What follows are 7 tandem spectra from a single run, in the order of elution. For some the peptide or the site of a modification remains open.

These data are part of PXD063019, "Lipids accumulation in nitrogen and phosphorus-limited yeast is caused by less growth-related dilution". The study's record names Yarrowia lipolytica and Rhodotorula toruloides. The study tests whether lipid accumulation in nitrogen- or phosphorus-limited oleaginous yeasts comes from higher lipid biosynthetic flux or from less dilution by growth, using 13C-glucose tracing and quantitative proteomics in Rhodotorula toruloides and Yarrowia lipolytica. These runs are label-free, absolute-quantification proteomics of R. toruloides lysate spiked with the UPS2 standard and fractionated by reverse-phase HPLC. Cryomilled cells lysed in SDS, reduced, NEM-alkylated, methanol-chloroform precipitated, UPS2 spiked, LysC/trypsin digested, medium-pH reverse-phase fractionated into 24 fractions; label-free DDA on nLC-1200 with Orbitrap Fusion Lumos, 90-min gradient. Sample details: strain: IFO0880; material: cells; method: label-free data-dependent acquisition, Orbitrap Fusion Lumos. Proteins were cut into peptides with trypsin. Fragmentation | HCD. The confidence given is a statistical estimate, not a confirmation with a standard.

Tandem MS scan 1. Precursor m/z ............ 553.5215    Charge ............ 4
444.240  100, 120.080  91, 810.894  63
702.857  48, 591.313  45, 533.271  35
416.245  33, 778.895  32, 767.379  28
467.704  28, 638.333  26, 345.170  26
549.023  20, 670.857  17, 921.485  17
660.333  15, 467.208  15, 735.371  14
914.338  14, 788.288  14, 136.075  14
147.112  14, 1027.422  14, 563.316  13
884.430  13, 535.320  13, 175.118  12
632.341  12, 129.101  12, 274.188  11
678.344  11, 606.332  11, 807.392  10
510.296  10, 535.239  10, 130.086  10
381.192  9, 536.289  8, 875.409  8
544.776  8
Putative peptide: RGMVFSEEQRPGT(-18.01)PM(+15.99)YTVK
Certainty: unlikely
Competing matches: RGMVFSEEQRP(+15.99)GT(-18.01)PMYTVK [unlikely]
The peaks do not settle the modification site.
Marked peaks, taking the likeliest candidate: [(120.08, "immonium F"), (130.09, "y1-NH3+"), (136.08, "immonium Y"), (147.11, "y1+"), (345.17, "b3+"), (416.25, "a4+"), (444.24, "b4+"), (510.30, "y4+"), (549.02, "parent-H2O++++"), (563.32, "a5+"), (591.31, "b5+"), (606.33, "y11-CH4SO++"), (638.33, "y11++"), (660.33, "b6-H2O+"), (670.86, "y12-CH4SO++"), (678.34, "b6+"), (702.86, "y12++"), (767.38, "y13++"), (778.90, "y14-CH4SO++"), (807.39, "b7+"), (810.89, "y14++"), (884.43, "y15++")]

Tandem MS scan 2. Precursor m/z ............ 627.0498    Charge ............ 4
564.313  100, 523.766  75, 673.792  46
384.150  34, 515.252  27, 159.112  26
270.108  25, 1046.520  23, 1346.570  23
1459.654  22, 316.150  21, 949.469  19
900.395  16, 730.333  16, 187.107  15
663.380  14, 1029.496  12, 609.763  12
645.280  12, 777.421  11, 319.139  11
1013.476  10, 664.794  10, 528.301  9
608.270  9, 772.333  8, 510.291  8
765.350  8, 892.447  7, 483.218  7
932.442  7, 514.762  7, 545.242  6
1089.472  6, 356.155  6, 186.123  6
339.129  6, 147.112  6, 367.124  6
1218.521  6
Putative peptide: SVEM(+15.99)HHE(-18.01)QLEAGLPGDNVGFNVK
Certainty: possible
Competing matches: SVEMH(+15.99)HE(-18.01)QLEAGLPGDNVGFNVK [unlikely]; SVEMHH(+15.99)E(-18.01)QLEAGLPGDNVGFNVK [unlikely]; SVE(-18.01)M(+15.99)HHEQLEAGLPGDNVGFNVK [unlikely]
The peaks do not settle the modification site.
Marked peaks, taking the likeliest candidate: [(147.11, "y1+"), (159.11, "a2+"), (187.11, "b2+"), (270.11, "PGD internal"), (316.15, "b3+"), (319.14, "GFN internal"), (384.15, "PGDN internal"), (483.22, "PGDNV internal"), (514.76, "y10-H2O++"), (515.25, "y10-NH3++"), (523.77, "y10++"), (545.24, "b9++"), (564.31, "y5+"), (609.76, "b10++"), (645.28, "b11++"), (663.38, "y6+"), (664.79, "b12-H2O++"), (673.79, "b12++"), (730.33, "b13++"), (777.42, "y7+"), (892.45, "y8+"), (932.44, "y9-NH3+"), (949.47, "y9+"), (1029.50, "y10-NH3+"), (1046.52, "y10+"), (1089.47, "b9+"), (1218.52, "b10+"), (1346.57, "b12+"), (1459.65, "b13+")]

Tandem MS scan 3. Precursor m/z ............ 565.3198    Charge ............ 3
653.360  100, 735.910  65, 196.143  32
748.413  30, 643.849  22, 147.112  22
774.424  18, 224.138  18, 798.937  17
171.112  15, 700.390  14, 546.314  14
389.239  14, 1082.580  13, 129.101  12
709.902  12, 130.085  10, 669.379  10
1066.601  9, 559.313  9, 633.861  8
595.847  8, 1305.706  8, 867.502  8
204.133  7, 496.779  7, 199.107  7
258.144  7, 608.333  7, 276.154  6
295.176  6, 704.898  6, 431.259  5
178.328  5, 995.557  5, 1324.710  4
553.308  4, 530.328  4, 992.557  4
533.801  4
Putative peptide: unidentified

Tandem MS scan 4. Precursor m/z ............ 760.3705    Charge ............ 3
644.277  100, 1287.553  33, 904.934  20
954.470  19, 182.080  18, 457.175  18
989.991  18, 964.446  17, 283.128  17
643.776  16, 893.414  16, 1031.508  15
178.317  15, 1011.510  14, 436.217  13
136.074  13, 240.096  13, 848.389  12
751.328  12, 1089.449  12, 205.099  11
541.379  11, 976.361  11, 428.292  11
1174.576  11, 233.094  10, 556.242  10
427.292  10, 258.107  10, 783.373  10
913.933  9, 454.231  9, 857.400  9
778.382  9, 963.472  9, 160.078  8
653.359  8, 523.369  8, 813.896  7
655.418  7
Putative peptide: EQLTLEPYERDHAMLVATY
Certainty: probable
Competing matches: n/a
Formula: C101H155N25O33S | Bonds covered: 7 of 18
Marked peaks: [(136.07, "immonium Y"), (182.08, "y1+"), (240.10, "b2-H2O+"), (258.11, "b2+"), (283.13, "y2+"), (454.23, "b4-H2O+"), (783.37, "y13++"), (848.39, "b14-H2O++"), (857.40, "b14++"), (904.93, "b15-H2O++"), (913.93, "b15++"), (954.47, "b16-H2O++"), (963.47, "b16++"), (989.99, "b17-H2O++"), (1011.51, "y17++")]

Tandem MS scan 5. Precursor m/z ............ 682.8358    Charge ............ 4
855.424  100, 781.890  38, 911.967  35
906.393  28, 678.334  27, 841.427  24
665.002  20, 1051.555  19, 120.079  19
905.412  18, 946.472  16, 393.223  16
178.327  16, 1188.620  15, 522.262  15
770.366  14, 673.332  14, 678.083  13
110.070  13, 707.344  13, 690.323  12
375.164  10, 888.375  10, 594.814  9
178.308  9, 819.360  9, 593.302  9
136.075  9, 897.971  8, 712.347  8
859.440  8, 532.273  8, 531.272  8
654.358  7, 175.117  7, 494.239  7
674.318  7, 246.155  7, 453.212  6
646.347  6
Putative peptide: VALEHGVTMIHPGYGFLSEN(-17.03)AEFAR
Certainty: possible
Competing matches: n/a
Marked peaks: [(110.07, "immonium H"), (120.08, "immonium F"), (136.08, "immonium Y"), (175.12, "y1+"), (246.16, "y2+"), (375.16, "PGYG internal"), (393.22, "y3+"), (522.26, "y4+"), (593.30, "y5+"), (594.81, "b11++"), (678.33, "parent-H2O++++"), (690.32, "y6+"), (781.89, "b15++"), (819.36, "y7+"), (855.42, "b16++"), (888.38, "y8-H2O+"), (906.39, "y8+"), (911.97, "b17++"), (946.47, "b18-H2O++"), (1051.56, "b10+"), (1188.62, "b11+")]

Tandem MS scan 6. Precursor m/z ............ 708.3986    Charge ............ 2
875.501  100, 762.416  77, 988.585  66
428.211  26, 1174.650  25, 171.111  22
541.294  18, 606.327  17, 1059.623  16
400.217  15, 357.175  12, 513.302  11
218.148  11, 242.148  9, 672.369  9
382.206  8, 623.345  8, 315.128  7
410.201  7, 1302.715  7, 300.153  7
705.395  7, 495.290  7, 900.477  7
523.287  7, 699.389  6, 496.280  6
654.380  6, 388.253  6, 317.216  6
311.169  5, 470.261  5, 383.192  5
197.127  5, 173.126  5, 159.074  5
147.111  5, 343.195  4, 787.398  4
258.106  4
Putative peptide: LGAN(+0.98)AILGVSMAVAK
Certainty: confident
Competing matches: n/a
Formula: C62H110N16O19S | Bonds covered: 13 of 14
Marked peaks: [(147.11, "y1+"), (171.11, "b2+"), (218.15, "y2+"), (242.15, "b3+"), (258.11, "AN(+0.98)A internal"), (300.15, "N(+0.98)AI internal"), (315.13, "GAN(+0.98)A internal"), (317.22, "y3+"), (357.18, "b4+"), (388.25, "y4+"), (400.22, "a5+"), (410.20, "b5-H2O+"), (428.21, "b5+"), (513.30, "a6+"), (523.29, "b6-H2O+"), (541.29, "b6+"), (606.33, "y6+"), (623.35, "y13++"), (654.38, "b7+"), (699.39, "parent-H2O++"), (705.40, "y7+"), (762.42, "y8+"), (875.50, "y9+"), (988.59, "y10+"), (1059.62, "y11+"), (1174.65, "y12+"), (1302.72, "y14+")]

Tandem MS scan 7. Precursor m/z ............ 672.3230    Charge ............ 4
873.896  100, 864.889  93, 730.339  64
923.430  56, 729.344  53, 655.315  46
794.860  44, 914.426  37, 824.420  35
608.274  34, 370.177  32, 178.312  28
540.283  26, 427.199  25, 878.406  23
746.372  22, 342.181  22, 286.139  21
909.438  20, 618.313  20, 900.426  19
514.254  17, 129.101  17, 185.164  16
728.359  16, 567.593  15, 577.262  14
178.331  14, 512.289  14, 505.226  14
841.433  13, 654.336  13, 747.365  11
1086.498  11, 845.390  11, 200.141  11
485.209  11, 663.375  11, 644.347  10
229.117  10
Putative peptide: not identified